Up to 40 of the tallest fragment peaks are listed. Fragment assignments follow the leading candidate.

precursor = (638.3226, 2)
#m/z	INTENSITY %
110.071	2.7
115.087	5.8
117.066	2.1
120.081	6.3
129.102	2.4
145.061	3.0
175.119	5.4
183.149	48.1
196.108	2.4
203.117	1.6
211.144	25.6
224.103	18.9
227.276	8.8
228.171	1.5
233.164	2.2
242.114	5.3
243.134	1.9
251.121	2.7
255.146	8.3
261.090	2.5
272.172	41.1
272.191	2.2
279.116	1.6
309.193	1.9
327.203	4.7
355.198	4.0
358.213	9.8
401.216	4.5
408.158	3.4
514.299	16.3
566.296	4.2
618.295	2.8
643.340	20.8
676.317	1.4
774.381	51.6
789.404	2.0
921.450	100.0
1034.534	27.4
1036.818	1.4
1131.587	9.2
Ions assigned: [(921.450, "y7"), (774.381, "y6"), (183.149, "int. PL-CO"), (272.172, "y2"), (1034.534, "y8"), (211.144, "int. PL"), (643.340, "y5"), (224.103, "b3-H2O"), (514.299, "y4"), (358.213, "int. PLF"), (1131.587, "y9"), (255.146, "y2-NH3"), (120.081, "Imm-F"), (175.119, "y1"), (242.114, "b3"), (327.203, "a4"), (401.216, "y3"), (566.296, "y9²⁺"), (355.198, "b4"), (408.158, "int. FME"), (145.061, "b2"), (618.295, "int. PLFME"), (251.121, "int. FM-CO"), (261.090, "int. ME"), (117.066, "a2"), (243.134, "int. EI"), (279.116, "int. FM")]
Proposed sequence: GSPLFMEIEPR
Confidence: 99%
PTMs: none; Precursor mass error: -1.8 ppm; Intensity explained: 92%; Backbone bonds with an ion: 9 of 10; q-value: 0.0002; Precursor neutral mass: 1274.631 Da; Residues whose order the peaks leave open: G1-S2

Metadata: Proteolysis was carried out with trypsin. Fragmentation method: HCD.